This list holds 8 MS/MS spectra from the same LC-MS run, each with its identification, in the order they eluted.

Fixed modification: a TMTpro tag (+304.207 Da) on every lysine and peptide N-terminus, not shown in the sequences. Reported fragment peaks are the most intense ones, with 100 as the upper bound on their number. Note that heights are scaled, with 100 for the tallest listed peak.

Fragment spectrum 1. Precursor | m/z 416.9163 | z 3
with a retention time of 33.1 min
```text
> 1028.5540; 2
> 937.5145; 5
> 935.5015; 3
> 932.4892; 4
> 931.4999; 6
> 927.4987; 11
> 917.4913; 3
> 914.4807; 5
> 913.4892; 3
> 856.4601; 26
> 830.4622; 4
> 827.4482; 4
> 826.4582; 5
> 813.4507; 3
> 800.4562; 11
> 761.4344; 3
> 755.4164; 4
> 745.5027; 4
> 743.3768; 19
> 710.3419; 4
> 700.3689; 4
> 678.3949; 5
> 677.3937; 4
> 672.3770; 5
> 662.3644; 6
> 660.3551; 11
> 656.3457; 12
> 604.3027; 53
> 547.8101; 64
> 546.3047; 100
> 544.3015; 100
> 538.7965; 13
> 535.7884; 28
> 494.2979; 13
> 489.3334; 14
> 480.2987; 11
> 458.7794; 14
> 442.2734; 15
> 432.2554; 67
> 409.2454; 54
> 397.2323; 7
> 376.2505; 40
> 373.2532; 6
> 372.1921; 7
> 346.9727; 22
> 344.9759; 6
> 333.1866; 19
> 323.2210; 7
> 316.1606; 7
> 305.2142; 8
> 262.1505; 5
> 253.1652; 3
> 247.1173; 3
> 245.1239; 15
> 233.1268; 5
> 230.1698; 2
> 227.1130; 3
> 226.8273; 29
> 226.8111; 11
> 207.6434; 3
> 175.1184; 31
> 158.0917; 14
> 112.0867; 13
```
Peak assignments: 112.0867 R-NH3 immonium, 158.0917 y1-NH3, 175.1184 y1, 245.1239 y2-NH3, 262.1505 y2, 305.2142 cleaved tag, 316.1606 y3-NH3, 323.2210 b3^2+, 333.1866 y3, 372.1921 y7-NH3^2+, 376.2505 b1, 409.2454 b5^2+, 432.2554 y4, 458.7794 b6^2+, 489.3334 b2, 494.2979 b7^2+, 604.3027 y6, 743.3768 y7-NH3, 800.4562 b5-NH3, 856.4601 y8-NH3
Peptide candidates:
1) ALRGDVASR 0.99
Mods: only the fixed ones; Precursor error: -0.0 ppm; Observed mass: 1247.727 Da

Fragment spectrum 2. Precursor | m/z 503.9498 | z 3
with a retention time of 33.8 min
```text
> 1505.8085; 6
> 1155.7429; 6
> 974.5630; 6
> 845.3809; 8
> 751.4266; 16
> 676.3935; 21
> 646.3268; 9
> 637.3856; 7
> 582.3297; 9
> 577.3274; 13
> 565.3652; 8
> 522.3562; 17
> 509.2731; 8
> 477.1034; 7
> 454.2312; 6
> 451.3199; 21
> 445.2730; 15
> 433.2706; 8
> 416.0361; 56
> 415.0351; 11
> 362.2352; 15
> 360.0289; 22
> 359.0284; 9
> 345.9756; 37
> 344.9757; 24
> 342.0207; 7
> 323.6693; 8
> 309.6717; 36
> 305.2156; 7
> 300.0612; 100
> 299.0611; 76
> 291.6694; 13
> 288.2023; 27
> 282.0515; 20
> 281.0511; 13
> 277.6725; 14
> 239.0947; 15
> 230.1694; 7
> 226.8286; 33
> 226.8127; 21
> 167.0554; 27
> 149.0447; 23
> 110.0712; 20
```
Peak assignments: 110.0712 H immonium, 305.2156 cleaved tag, 323.6693 b3^2+, 362.2352 b1, 445.2730 b2-CH4SO, 451.3199 y1, 509.2731 b2, 522.3562 y2, 582.3297 b3-CH4SO, 637.3856 y3, 646.3268 b3, 751.4266 y4
Peptide candidates:
1) GM(ox)HLNDAK 0.90
Mods: oxidation on M2; Precursor error: +0.6 ppm; Observed mass: 1508.828 Da

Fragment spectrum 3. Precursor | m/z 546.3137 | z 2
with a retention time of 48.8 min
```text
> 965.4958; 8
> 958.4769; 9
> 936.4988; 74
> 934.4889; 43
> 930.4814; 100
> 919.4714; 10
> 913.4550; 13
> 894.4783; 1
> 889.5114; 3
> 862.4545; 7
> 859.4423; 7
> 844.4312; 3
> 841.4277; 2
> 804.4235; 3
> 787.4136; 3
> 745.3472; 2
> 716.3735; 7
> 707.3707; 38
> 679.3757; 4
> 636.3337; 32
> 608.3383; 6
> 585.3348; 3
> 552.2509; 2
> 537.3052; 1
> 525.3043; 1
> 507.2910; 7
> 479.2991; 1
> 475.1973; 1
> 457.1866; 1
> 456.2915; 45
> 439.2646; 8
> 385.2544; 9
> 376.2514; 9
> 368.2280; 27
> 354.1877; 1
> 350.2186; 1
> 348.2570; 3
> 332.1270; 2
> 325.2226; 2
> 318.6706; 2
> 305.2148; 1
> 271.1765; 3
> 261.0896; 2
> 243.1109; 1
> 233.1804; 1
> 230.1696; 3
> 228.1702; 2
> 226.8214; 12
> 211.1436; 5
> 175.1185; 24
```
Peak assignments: 175.1185 y1, 211.1436 internal PL, 261.0896 internal ME, 271.1765 y2-NH3, 305.2148 cleaved tag, 332.1270 internal MEA, 348.2570 a1, 368.2280 y3-NH3, 376.2514 b1, 385.2544 y3, 439.2646 y4-NH3, 456.2915 y4, 479.2991 a2, 507.2910 b2, 537.3052 p-H2O^2+, 585.3348 y5, 608.3383 a3, 636.3337 b3, 679.3757 a4, 707.3707 b4, 716.3735 y6, 804.4235 b5
Peptide candidates:
1) AMEAPLR 0.99
Mods: only the fixed ones; Precursor error: -0.1 ppm; Observed mass: 1090.613 Da

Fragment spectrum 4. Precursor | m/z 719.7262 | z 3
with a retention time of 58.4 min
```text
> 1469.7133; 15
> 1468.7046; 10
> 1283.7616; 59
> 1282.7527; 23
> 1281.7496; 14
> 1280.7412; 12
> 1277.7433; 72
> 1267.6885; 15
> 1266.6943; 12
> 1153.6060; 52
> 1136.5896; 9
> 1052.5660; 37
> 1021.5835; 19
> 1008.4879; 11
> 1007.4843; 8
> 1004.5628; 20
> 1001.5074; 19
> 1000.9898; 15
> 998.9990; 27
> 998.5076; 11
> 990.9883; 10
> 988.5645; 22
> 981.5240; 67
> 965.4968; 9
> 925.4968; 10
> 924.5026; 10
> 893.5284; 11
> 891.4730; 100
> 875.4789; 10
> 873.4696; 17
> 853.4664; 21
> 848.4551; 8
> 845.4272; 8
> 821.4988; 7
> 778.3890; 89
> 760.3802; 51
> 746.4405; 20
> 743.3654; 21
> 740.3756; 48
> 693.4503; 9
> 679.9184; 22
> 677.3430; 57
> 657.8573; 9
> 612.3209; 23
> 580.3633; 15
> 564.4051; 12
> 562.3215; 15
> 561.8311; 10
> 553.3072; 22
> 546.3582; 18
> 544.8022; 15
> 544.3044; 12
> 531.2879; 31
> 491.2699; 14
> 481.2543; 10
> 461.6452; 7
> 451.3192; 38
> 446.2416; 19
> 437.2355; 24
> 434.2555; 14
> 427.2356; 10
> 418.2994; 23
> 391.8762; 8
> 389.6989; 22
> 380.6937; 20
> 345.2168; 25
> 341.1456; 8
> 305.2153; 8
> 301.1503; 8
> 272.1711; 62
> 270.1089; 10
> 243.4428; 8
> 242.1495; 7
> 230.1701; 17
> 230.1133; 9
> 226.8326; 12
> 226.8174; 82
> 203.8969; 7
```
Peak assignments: 230.1133 internal TAG, 242.1495 internal GAI, 301.1503 internal TAGA, 305.2153 cleaved tag, 427.2356 y7^2+, 434.2555 b1, 544.3044 b3-H2O, 562.3215 b3, 612.3209 y5, 677.3430 b4, 740.3756 y6, 760.3802 b5-H2O, 778.3890 b5, 853.4664 y7, 873.4696 b6-H2O, 891.4730 b6, 924.5026 y8, 981.5240 y9, 1004.5628 b7, 1052.5660 y10, 1136.5896 y11-NH3, 1153.6060 y11, 1266.6943 y12, 1267.6885 y12 13C
Peptide candidates:
1) EGADTLITAGAIQSNHVR 0.99
Mods: only the fixed ones; Precursor error: +2.7 ppm; Observed mass: 2156.157 Da
Another precursor seems to contribute: RLDYQGIYTPDQVER, 3+, precursor 719.71. Ions: 531.2879 y4, 743.3654 y6, 1007.4843 y8, 1468.7046 y12

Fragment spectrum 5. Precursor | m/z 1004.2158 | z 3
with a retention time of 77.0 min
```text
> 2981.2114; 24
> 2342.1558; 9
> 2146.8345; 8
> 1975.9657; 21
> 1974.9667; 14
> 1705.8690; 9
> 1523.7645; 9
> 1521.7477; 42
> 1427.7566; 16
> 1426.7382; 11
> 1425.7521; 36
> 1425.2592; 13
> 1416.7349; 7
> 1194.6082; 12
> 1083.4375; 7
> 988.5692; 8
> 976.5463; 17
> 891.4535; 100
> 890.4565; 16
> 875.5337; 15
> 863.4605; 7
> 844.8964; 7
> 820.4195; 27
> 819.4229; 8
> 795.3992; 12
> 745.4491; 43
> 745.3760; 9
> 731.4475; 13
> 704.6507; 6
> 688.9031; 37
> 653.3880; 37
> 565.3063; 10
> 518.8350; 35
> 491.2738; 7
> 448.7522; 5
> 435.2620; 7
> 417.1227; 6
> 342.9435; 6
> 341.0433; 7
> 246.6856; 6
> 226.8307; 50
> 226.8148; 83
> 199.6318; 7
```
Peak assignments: 491.2738 b2, 518.8350 b4^2+, 565.3063 y5, 653.3880 b7^2+, 688.9031 b8^2+, 745.4491 b9^2+, 795.3992 y7, 1194.6082 y11, 1521.7477 y14, 1705.8690 y16, 1974.9667 y19, 1975.9657 y19 13C
Peptide candidates:
1) GELKPGDALPTESALQTEFGVSR 0.90
Mods: only the fixed ones; Precursor error: -0.4 ppm; Observed mass: 3009.626 Da

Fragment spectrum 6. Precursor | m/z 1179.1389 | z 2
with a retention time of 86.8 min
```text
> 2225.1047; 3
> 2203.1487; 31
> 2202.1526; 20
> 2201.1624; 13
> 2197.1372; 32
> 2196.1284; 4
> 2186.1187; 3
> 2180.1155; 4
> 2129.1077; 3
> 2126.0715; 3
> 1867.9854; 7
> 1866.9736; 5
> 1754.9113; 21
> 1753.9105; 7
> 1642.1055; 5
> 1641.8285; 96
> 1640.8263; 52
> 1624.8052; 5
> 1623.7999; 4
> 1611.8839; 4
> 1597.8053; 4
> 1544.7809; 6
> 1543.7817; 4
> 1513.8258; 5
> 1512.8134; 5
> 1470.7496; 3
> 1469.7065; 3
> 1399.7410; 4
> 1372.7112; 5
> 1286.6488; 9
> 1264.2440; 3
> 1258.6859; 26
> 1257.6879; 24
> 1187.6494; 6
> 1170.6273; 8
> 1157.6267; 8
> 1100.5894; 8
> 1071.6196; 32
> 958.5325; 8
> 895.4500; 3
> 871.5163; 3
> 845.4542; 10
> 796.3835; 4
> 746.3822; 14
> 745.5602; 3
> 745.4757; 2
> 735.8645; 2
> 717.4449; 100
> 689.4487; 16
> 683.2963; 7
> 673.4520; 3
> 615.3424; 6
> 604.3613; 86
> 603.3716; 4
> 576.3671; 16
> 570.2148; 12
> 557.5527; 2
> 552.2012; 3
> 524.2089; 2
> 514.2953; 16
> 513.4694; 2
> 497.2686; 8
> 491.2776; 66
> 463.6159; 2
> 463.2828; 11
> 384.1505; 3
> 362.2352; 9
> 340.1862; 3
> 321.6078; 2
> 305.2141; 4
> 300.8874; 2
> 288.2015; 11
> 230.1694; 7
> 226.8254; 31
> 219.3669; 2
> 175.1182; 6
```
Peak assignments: 175.1182 y1, 288.2015 y2, 305.2141 cleaved tag, 340.1862 internal PEL, 362.2352 b1, 384.1505 internal PGND, 463.2828 a2, 491.2776 b2, 497.2686 y4-NH3, 514.2953 y4, 570.2148 internal PGNDAD, 576.3671 a3, 604.3613 b3, 615.3424 y5, 689.4487 a4, 717.4449 b4, 746.3822 y6, 845.4542 y7, 871.5163 b6, 958.5325 y8, 1071.6196 y9, 1100.5894 b8, 1170.6273 p-NH3^2+, 1257.6879 y11, 1258.6859 y11 13C, 1286.6488 b10, 1372.7112 y12, 1399.7410 b11, 1512.8134 b12, 1513.8258 b12 13C, 1543.7817 y14, 1544.7809 y14 13C, 1611.8839 b13, 1623.7999 y15-NH3, 1624.8052 y15-NH3 13C, 1640.8263 y15, 1641.8285 y15 13C, 1753.9105 y16, 1866.9736 y17, 1867.9854 y17 13C
Peptide candidates:
1) GEILPGNDADLLVMTPELR 0.99
Mods: only the fixed ones; Precursor error: -0.0 ppm; Observed mass: 2356.263 Da

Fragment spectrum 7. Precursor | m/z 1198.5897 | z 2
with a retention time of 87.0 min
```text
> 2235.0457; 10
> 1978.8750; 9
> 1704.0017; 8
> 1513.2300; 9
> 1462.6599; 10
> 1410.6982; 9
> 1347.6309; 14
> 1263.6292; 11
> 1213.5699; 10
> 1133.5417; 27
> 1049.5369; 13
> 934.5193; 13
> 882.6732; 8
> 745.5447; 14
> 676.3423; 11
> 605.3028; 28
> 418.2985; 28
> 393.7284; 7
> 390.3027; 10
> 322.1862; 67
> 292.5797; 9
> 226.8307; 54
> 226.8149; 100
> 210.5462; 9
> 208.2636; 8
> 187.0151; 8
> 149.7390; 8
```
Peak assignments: 322.1862 y2, 390.3027 a1, 418.2985 b1, 605.3028 y5, 676.3423 y6, 934.5193 b6, 1049.5369 b7, 1133.5417 y9, 1263.6292 b9, 1347.6309 y11, 1410.6982 b10, 1462.6599 y12, 1978.8750 y17
Peptide candidates:
1) ISQSVDDVDFFYAPADFR 0.90
Mods: only the fixed ones; Precursor error: -0.3 ppm; Observed mass: 2395.165 Da

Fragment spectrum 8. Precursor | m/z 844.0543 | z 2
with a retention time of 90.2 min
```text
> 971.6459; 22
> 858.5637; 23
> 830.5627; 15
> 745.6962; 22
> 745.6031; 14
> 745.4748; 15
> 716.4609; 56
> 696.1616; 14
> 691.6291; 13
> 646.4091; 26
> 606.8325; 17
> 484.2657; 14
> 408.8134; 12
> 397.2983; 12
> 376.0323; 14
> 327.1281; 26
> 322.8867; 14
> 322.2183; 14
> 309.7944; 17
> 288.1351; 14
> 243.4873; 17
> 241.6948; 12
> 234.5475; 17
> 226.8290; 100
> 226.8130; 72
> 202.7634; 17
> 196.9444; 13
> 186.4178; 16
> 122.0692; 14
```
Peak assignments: 646.4091 b3, 716.4609 y4, 745.4748 b4, 830.5627 a5, 858.5637 b5, 971.6459 b6
Peptide candidates:
1) ILDVLIPPAK 0.90
Mods: only the fixed ones; Precursor error: -0.0 ppm; Observed mass: 1686.094 Da

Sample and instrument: The proteins had been digested by trypsin. Which instrument? Orbitrap Fusion Lumos.